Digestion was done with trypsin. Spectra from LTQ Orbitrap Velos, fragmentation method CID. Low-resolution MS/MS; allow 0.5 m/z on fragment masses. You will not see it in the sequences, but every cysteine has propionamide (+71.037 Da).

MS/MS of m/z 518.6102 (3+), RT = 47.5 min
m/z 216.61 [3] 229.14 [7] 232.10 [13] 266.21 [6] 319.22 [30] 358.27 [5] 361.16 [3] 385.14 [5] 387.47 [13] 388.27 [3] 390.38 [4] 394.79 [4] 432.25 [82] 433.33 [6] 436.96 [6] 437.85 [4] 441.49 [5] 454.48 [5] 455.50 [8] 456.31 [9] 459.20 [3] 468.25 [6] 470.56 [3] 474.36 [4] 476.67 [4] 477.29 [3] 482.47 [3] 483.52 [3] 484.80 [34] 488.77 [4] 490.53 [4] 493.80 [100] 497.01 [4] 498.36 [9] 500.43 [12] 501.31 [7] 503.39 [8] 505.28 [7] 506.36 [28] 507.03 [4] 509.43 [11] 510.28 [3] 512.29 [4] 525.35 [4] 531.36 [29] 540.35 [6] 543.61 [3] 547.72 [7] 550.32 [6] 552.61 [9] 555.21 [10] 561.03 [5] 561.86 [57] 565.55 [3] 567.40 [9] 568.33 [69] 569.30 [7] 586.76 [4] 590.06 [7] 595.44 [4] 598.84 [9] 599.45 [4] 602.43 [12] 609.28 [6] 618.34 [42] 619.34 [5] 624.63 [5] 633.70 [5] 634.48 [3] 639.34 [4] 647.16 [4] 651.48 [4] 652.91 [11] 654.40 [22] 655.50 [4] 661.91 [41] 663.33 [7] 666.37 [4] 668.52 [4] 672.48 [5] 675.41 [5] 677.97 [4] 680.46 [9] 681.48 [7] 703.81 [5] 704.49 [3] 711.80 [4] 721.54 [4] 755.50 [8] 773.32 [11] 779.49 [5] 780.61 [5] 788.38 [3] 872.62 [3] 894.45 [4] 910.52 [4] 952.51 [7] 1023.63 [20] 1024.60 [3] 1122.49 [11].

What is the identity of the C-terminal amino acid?
R = arginine.

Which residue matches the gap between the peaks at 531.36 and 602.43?
The observed gap, 71.07, agrees with the residue mass of alanine (A), 71.04.

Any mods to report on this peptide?
Nope.

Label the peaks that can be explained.
y(2) (232.10), y(3) (319.22), y(4) (432.25), y(5) (531.36), y(6) (602.43), y(8) (788.38), y(8)++ (394.79), y(10)++ (493.80), y(12)++ (598.84), b(2) (229.14), b(3) (358.27), b(5) (568.33), b(9) (952.51), b(10) (1023.63), b(11) (1122.49), b(11)++ (561.86), b(12)++ (618.34), b(13)++ (661.91), y(10)-H2O++ (484.80), y(13)-H2O++ (654.40), b(10)-H2O++ (503.39), b(13)-H2O++ (652.91), y(4) M+1 (433.33), b(5) M+1 (569.30), b(10) M+1 (1024.60)

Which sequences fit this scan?
IDEPIPTGEAVISGR
Certainty: 99%

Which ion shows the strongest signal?
The ion at m/z 493.80 is y(10)++, corresponding to the last 10 residues (PTGEAVISGR), charge 2+.

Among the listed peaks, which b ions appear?
b2, b3, b5, b9, b10, b11, b12 and b13.

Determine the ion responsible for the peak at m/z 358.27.
The peak at m/z 358.27 comes from b(3), that is, the first 3 residues (IDE), charge 1+.

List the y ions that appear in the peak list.
y2, y3, y4, y5, y6, y8, y10 and y12.